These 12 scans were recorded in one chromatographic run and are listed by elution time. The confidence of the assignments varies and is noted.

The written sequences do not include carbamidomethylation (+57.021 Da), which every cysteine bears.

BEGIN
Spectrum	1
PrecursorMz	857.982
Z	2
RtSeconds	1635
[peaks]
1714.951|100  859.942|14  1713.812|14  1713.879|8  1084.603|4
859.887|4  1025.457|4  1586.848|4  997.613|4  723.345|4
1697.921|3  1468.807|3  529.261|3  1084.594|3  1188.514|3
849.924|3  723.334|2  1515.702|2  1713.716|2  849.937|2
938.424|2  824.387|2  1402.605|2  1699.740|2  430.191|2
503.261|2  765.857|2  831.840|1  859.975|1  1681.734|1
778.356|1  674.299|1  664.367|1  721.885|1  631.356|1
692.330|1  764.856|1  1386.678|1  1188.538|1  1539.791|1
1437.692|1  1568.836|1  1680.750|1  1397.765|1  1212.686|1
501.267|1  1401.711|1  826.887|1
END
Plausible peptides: {"FVANAKPEVVEVERK": "90%"}
Modifications: none
Matched intensity: 51%
Observed mass: 1713.949 Da
Interpreted peaks:
1714.951  precursor
1084.603  y9
1468.807  y13
503.261  b5
631.356  b6
1568.836  b14
1397.765  y12
1212.686  y10
Apparently also in the isolation window: NSIDVYSNTPM(+15.99)TGSSK (2+, m/z 858.89): b4 430.191, b5 529.261, y7 723.334, y9 938.424, y10 1025.457, y11 1188.514, y13 1402.605, y14 1515.702

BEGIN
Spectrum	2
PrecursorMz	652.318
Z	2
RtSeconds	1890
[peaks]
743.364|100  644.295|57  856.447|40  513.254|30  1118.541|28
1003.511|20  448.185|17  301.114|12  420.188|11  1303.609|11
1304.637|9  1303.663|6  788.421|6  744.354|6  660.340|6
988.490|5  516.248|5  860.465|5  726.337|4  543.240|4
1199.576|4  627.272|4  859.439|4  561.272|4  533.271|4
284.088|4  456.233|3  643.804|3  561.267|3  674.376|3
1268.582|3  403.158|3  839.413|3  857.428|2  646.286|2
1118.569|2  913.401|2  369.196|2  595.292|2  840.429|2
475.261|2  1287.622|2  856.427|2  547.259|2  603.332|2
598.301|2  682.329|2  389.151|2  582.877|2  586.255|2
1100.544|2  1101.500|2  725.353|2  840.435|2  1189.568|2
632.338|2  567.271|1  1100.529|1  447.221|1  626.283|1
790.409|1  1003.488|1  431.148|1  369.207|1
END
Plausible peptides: {"NADFIVMGSHGR": "99%"}
Modifications: none
Matched intensity: 76%
Observed mass: 1302.621 Da
Interpreted peaks:
743.364  y7
644.295  y6
856.447  y8
513.254  y5
1118.541  y10
1003.511  y9
448.185  b4
301.114  b3
420.188  a4
660.340  b6
726.337  y7-NH3
627.272  y6-NH3
533.271  a5
284.088  b3-NH3
456.233  y4
643.804  precursor-NH3^2
561.267  b5
839.413  y8-NH3
369.196  y3
595.292  y11^2
725.353  y7-H2O
1189.568  y11
632.338  a6
1100.529  y10-H2O
447.221  ADFI internal
626.283  y6-H2O

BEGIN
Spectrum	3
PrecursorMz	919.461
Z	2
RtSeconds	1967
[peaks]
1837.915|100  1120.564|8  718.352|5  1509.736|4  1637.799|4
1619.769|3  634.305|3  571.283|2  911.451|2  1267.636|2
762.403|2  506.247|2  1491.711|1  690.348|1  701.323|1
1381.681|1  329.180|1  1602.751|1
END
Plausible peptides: {"SLQQNFPNFKQEETK": "99%"}
Modifications: none
Matched intensity: 97%
Observed mass: 1836.907 Da
Interpreted peaks:
1837.915  precursor
1120.564  y9
718.352  b6
1509.736  y12
1637.799  y13
1619.769  y13-H2O
634.305  y5
571.283  b5
1267.636  y10
762.403  y6
506.247  y4
1491.711  y12-H2O
701.323  b6-NH3
1381.681  y11
329.180  b3

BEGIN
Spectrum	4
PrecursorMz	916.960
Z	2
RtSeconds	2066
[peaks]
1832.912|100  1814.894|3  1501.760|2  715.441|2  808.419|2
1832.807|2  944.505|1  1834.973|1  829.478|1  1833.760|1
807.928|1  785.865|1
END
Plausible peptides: {"SMLGENEKDNPLTASVK": "90%"}
Modifications: none
Matched intensity: 92%
Observed mass: 1831.905 Da
Interpreted peaks:
1832.912  precursor
1501.760  y14
715.441  y7
944.505  y9
829.478  y8
807.928  y15^2
785.865  b15-NH3^2

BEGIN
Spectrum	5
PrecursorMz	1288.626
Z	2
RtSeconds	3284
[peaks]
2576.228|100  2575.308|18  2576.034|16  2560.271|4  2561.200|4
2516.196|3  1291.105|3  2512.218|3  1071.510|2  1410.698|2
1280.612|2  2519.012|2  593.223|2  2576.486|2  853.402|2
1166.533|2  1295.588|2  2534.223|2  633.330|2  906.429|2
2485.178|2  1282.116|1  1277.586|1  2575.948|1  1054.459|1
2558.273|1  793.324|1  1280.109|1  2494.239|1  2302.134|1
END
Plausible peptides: {"M(+15.99)QTTDTVLM(+15.99)IEPIAFGYNAETAK": "90%"}
Modifications: oxidation on M1 and oxidation on M9
Matched intensity: 66%
Observed mass: 2575.237 Da
Interpreted peaks:
2576.228  precursor
1071.510  y10
1410.698  y13
1280.612  precursor-NH3^2 isotope
593.223  b5
853.402  y8
1166.533  b10
1295.588  b11
633.330  y6
906.429  b8
1277.586  b11-H2O
793.324  b7
1280.109  precursor-NH3^2

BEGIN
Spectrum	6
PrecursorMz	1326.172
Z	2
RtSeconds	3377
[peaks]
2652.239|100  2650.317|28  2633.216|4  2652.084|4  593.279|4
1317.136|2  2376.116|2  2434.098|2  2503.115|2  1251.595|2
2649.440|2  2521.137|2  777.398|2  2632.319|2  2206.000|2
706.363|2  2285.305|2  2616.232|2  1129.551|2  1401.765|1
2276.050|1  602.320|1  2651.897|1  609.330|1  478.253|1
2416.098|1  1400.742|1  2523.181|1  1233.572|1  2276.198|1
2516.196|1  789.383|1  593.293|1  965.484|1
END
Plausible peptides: {"EM(+15.99)VILTQEQYPQPINIEFLSDK": "60%"}
Observed mass: 2650.329 Da
Interpreted peaks:
1317.136  precursor-H2O^2
1251.595  b10
602.320  b5
609.330  y5
1400.742  y12
1233.572  b10-H2O
2276.198  y19
965.484  y8

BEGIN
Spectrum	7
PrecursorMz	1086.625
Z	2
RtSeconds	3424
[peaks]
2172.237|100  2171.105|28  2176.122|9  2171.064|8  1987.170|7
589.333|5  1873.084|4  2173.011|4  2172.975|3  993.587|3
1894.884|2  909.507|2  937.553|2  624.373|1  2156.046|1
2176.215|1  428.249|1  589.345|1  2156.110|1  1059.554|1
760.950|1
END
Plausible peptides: {"ADIKPVVADTYLVVVPTPFK": "90%"}
Modifications: none
Matched intensity: 63%
Observed mass: 2171.235 Da
Interpreted peaks:
2172.237  precursor
589.333  y5
1873.084  y17
993.587  y18^2
909.507  b9
624.373  b6
428.249  b4

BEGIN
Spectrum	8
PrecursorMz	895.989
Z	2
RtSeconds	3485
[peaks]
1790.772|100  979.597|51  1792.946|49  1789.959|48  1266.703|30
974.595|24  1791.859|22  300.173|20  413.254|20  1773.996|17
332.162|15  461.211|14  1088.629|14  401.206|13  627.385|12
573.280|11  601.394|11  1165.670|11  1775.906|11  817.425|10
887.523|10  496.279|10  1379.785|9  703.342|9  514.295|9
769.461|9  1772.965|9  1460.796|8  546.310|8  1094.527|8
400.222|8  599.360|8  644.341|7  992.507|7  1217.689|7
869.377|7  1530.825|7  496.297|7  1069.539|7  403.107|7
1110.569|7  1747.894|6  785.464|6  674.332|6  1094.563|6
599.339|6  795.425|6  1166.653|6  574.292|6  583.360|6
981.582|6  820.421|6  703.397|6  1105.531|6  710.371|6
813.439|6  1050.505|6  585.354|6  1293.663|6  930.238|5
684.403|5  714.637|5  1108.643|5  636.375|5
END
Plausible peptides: {"M(+15.99)LAELENPYILLVEK": "90%"}
Modifications: oxidation on M1
Matched intensity: 14%
Observed mass: 1789.963 Da
Interpreted peaks:
974.595  y8
332.162  b3
461.211  b4
1088.629  y9
601.394  y5
703.342  b6
1217.689  y10
1530.825  y13
574.292  b5

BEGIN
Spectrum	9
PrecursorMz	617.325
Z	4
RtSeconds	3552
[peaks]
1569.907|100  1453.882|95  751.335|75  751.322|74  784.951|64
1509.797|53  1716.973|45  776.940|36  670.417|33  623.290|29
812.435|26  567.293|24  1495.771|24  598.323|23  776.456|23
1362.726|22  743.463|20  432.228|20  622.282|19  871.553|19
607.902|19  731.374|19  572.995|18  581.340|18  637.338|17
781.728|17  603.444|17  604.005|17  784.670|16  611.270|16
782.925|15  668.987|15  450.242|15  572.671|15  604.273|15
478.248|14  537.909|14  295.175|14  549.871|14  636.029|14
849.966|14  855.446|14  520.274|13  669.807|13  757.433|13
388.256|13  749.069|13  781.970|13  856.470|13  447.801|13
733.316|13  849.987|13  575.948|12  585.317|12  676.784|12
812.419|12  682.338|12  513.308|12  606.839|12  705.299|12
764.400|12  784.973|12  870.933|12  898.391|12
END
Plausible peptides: {"KSFSGDEFDNQNLIKELLQLK": "90%"}
Modifications: none
Matched intensity: 28%
Observed mass: 2465.271 Da
Interpreted peaks:
1453.882  y12
751.322  b7
784.951  y13^2
670.417  y11^2
743.463  y6
432.228  b4-H2O
622.282  b6
871.553  y7
604.273  b6-H2O
849.966  y14-NH3^2
388.256  y3
733.316  b7-H2O
898.391  b8

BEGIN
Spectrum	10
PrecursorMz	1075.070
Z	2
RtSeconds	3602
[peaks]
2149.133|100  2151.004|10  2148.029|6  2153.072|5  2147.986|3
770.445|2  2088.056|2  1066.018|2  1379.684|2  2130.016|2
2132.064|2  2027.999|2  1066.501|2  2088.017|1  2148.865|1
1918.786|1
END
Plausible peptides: {"KATLQDLPQLAELFDQYR": "60%"}
Observed mass: 2148.125 Da
Interpreted peaks:
2149.133  precursor
770.445  b7
1379.684  y11

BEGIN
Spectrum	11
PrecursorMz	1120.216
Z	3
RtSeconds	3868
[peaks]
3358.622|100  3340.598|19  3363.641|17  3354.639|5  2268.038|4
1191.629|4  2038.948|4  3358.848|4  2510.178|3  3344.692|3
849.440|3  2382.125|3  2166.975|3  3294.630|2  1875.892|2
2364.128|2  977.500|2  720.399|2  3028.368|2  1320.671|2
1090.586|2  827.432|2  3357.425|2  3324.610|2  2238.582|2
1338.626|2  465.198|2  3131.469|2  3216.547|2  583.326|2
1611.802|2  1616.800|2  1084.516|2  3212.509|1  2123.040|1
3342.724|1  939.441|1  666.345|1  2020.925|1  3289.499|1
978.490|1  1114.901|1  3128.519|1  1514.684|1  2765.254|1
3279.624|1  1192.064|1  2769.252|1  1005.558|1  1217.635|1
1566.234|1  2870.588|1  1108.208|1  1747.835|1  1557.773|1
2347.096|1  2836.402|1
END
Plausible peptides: {"QVLDNLTMEKSDLEMQYETLQEELM(+15.99)ALK": "90%"}
Modifications: oxidation on M25
Matched intensity: 62%
Observed mass: 3357.626 Da
Interpreted peaks:
3358.622  precursor
1191.629  y10
2038.948  b17
2510.178  b21
849.440  y7
2382.125  b20
1875.892  b16
2364.128  b20-H2O
977.500  y8
720.399  y6
3028.368  b25
1320.671  y11
1090.586  y9
1338.626  y22^2
3131.469  y26
1611.802  y13
1616.800  b14
1084.516  b18^2
3212.509  b27
666.345  b6-NH3
2020.925  b17-H2O
1514.684  b25^2
1566.234  y26^2
1747.835  b15

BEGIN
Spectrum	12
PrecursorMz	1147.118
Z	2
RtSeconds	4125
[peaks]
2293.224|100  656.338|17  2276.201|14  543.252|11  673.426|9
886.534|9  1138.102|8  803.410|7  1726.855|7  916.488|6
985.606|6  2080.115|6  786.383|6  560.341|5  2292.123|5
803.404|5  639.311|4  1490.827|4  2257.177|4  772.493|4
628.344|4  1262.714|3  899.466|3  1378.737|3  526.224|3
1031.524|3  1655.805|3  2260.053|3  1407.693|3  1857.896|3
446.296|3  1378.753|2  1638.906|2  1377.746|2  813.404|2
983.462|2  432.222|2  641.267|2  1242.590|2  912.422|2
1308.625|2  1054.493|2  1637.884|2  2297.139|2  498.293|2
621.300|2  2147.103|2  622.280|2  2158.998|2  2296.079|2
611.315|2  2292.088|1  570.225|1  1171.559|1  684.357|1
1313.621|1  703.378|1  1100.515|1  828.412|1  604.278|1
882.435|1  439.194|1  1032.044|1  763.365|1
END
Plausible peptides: {"NVSNQIFLDNYVNVLNSLVK": "99%"}
Modifications: none
Matched intensity: 71%
Observed mass: 2292.221 Da
Interpreted peaks:
2293.224  precursor
656.338  b6
543.252  b5
673.426  y6
886.534  y8
1138.102  precursor-H2O^2
916.488  b8
985.606  y9
2080.115  y18
786.383  b7-NH3
560.341  y5
803.404  b7
639.311  b6-NH3
1490.827  y13
772.493  y7
628.344  a6
1262.714  y11
899.466  b8-NH3
526.224  b5-NH3
1031.524  b9
1407.693  b12
446.296  y4
1378.753  y12 isotope
1377.746  y12
1308.625  b11
1637.884  y14
2147.103  b19
1032.044  y18-NH3^2

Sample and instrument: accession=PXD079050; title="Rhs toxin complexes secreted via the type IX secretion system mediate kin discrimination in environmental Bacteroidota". This one is from Chryseobacterium nematophagum. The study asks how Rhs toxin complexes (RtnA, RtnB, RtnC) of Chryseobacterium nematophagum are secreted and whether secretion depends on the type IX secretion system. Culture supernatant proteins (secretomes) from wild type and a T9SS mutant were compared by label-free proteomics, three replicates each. Conditions of this sample: material: culture supernatant (secreted proteins); time: overnight culture; extract: TCA precipitation. Protease: trypsin. The instrument in this experiment was timsTOF HT.